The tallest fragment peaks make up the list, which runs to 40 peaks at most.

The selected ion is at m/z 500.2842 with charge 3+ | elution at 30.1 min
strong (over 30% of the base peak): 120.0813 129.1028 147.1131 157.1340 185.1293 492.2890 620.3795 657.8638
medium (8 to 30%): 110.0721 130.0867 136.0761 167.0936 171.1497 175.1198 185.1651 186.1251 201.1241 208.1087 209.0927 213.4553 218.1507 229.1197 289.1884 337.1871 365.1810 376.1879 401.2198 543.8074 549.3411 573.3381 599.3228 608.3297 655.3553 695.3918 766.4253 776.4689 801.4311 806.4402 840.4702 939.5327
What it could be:
1. AIVEFVK[Carbamidomethyl]SHGNLK	0.85
Modified residues: carbamidomethylation on K7
Formula: C68H111N19O19
Theoretical neutral mass: 1497.8304 Da
Explained intensity: 46%
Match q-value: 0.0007
Protein's organism: Danio rerio
Neutral mass: 1497.831 Da
Assigned peaks:
ion	m/z
Imm-H	110.0721
Imm-F	120.0813
y1-H2O	129.1028
y1-NH3	130.0867
y1	147.1131
a2	157.1340
b2	185.1293
internal VEF	376.1879
y9++	543.8074
y10-H2O++	599.3228
y10++	608.3297
y6	655.3553
y11++	657.8638
y7	840.4702
y8	939.5327

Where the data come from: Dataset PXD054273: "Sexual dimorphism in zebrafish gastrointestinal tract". The sample was taken from Danio rerio. Protein cleavage by trypsin. The peptide ions were fragmented by HCD; the mass spectrometer was Q Exactive HF.